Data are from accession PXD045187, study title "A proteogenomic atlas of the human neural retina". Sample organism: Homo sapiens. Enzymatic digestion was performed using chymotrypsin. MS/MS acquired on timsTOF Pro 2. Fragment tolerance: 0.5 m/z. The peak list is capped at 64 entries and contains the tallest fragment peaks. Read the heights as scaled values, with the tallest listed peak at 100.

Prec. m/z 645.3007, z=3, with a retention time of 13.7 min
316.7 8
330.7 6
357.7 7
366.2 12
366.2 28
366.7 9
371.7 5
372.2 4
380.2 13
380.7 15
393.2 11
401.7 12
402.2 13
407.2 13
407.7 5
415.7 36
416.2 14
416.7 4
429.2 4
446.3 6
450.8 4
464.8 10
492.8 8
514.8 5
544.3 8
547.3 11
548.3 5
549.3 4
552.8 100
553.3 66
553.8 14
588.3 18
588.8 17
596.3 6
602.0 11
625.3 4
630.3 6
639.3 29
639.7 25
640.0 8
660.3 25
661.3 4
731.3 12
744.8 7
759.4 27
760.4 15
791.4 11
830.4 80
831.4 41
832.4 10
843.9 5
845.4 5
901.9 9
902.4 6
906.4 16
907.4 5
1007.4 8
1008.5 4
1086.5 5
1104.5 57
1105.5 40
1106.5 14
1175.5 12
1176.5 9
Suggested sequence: SC(cam)RQQVAPTDDETGKEL, probability 99%
PTMs: carbamidomethylation on C2 | Explained intensity: 62% | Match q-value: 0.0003 | Observed mass: 1932.880 Da | Termini: one end was not made by the enzyme | Order taken from the database: S1-C2, R3-Q5, D11-E12, G14-E16
Identified fragments: 446.3 is y4 | 547.3 is y5 +T | 791.4 is y7 +DE | 906.4 is y8 +D | 1007.4 is y9 +T | 1104.5 is y10 +P | 552.8 is y10++ | 1175.5 is y11 +A | 588.3 is y11++ | 843.9 is y15++ | 660.3 is b5 | 330.7 is b5++ | 759.4 is b6 +V | 380.2 is b6++ | 830.4 is b7 +A | 415.7 is b7++ | 514.8 is b9++ +PT | 744.8 is b13++ | 901.9 is b16++ +GKE | 372.2 is y3-NH3 | 429.2 is y4-NH3 | 1086.5 is y10-H2O | 731.3 is a6 | 639.3 is precursor-H2O+++ | 548.3 is y5 isotope | 661.3 is b5 isotope | 760.4 is b6 isotope | 831.4 is b7 isotope | 907.4 is y8 isotope | 1008.5 is y9 isotope | 1105.5 is y10 isotope | 1176.5 is y11 isotope